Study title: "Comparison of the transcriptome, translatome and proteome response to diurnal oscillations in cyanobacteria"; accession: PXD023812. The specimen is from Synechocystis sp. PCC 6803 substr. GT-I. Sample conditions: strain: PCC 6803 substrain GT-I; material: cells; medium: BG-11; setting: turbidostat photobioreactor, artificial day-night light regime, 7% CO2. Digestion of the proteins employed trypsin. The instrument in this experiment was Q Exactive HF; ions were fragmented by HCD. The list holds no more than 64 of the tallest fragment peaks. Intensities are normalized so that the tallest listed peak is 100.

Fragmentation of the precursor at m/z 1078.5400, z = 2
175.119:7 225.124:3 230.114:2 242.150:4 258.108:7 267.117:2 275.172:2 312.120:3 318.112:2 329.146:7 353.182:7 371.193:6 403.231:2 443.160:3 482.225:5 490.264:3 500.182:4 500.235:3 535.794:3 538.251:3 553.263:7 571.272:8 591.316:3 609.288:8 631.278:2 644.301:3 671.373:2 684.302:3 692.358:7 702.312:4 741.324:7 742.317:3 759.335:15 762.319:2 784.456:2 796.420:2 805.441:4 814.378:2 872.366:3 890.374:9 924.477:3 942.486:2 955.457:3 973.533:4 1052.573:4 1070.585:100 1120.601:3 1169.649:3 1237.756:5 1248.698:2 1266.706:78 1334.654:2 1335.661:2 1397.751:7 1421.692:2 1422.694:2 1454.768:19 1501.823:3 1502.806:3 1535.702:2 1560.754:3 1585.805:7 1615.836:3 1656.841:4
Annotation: 225.124: b2-H2O, 230.114: internal-QE-CO, 242.150: internal-LQ, 258.108: internal-QE, 275.172: y2, 329.146: internal-QEA, 353.182: b3-H2O, 371.193: b3, 403.231: y3, 482.225: b4-H2O, 490.264: y4, 500.235: b4, 535.794: y10^2, 553.263: b5-H2O, 571.272: b5, 684.302: b6-H2O, 692.358: y6, 702.312: b6, 741.324: b7-H2O, 759.335: b7, 805.441: y7, 872.366: b8-H2O, 890.374: b8, 973.533: y9, 1052.573: y10-H2O, 1070.585: y10, 1169.649: y11, 1248.698: y12-H2O, 1266.706: y12, 1397.751: y13, 1454.768: y14, 1585.805: y15, 1656.841: y16
ID: ELQEAMGMPVPPALTTSQQK
Confidence in the match: firm
Other candidates: none close
Mods: none | Formula: C92H154N24O31S2 | Theoretical neutral mass: 2155.0653 Da | Precursor error: +0.1 ppm | Intensity explained: 79% | Bonds covered: 14 of 19 | Protein match: NAD(P)H-quinone oxidoreductase subunit K 1 (ndhK1, P19050) | Neutral mass: 2155.065 Da | Residues whose order the peaks leave open: E1-Q3, P12-A13, Q19-K20